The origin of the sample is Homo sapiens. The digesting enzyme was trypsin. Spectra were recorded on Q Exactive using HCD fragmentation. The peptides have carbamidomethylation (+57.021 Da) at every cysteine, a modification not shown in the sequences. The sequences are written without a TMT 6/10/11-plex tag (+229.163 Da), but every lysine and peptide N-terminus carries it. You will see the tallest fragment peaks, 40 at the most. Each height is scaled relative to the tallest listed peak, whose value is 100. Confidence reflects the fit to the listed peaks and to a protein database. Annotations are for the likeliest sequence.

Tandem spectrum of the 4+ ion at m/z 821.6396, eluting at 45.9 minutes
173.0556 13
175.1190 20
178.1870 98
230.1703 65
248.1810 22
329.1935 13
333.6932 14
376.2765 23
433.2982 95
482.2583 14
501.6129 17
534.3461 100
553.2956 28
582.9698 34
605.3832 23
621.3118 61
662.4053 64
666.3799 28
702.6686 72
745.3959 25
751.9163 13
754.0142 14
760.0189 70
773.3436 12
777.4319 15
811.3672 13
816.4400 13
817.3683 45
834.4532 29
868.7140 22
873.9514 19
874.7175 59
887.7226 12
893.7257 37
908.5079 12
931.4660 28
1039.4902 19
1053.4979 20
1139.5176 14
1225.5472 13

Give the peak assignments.
173.0556 internal DG, 230.1703 intact tag, 376.2765 y1, 433.2982 y2, 501.6129 b9+++, 534.3461 y3, 582.9698 b11+++, 605.3832 y4, 621.3118 b12+++, 662.4053 y5, 702.6686 b14+++, 745.3959 b5, 751.9163 b9++, 760.0189 b16+++, 777.4319 y6, 816.4400 b10++, 817.3683 b18+++, 834.4532 y7, 873.9514 b11++, 874.7175 b20+++, 893.7257 b21+++, 931.4660 b12++, 1053.4979 b14++, 1139.5176 b16++, 1225.5472 b18++

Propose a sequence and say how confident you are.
{"SALEDKERDEDDEDGDGDGDGATGK": "99%"}

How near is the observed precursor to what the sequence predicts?
The calculated value is m/z 821.6377, and the resulting error is +2.3 ppm.

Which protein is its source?
Methionine aminopeptidase 2 (METAP2, P50579), residues 74 to 98.

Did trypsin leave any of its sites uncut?
Total missed: 2 (after K6 and R8).

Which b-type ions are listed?
b5, b9, b10, b11, b12, b14, b16, b18, b20 and b21.